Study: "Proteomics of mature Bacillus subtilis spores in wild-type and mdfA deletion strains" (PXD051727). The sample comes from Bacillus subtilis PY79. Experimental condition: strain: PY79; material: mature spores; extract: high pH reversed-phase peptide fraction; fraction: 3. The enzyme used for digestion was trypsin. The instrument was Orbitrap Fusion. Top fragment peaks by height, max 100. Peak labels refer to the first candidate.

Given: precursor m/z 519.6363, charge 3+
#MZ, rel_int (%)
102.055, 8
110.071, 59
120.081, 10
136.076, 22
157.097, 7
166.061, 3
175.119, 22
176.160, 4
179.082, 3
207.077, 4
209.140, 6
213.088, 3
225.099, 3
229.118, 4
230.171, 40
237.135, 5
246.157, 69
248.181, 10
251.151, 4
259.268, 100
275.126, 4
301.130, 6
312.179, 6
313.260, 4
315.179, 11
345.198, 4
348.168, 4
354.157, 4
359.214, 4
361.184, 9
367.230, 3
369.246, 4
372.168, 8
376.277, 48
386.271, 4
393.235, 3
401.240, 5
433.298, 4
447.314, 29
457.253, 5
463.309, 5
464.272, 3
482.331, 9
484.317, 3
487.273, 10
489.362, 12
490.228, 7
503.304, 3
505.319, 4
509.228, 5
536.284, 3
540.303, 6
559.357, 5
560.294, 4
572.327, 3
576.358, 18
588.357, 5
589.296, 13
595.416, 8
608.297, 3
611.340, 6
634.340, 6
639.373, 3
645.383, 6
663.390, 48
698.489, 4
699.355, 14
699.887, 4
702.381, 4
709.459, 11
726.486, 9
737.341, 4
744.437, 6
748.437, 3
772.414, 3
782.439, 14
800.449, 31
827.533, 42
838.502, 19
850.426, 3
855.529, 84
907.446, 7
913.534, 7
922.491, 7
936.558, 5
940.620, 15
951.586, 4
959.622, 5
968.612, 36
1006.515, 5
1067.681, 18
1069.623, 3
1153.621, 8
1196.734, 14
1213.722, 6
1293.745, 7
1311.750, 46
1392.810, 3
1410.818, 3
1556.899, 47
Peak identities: y1 +R = 175.119 | y2 +A = 246.157 | y3 +N[Deamidated] = 361.184 | y4 +E = 490.228 | y5 +V = 589.296 | y6 +I = 702.381 | b1 +[TMT6plex]-R = 386.271 | b4 +LLN = 726.486 | b5 +E = 855.529 | b6 +I = 968.612 | b7 +V = 1067.681 | b8 +E = 1196.734 | b9 +N[Deamidated] = 1311.750 | y10-H2O = 1153.621 | b2-NH3 = 482.331 | b3-NH3 = 595.416 | b4-NH3 = 709.459 | b5-NH3 = 838.502 | b6-NH3 = 951.586 | b9-H2O = 1293.745 | a4 = 698.489 | a5 = 827.533 | a6 = 940.620 | parent = 1556.899 | Imm-E = 102.055 | whole tag = 230.171
Rank 1: [TMT6plex]-RLLNEIVEN[Deamidated]AR, confident
PTMs: a TMT 6/10/11-plex tag on the N-terminus and deamidation on N9 | Elemental formula: C64[13C]4H118N19[15N]O21 | Precursor mass error: -0.9 ppm | Intensity explained: 44% | Cleavages seen: 8 of 10 | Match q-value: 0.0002 | Residues whose order the peaks leave open: L2-N4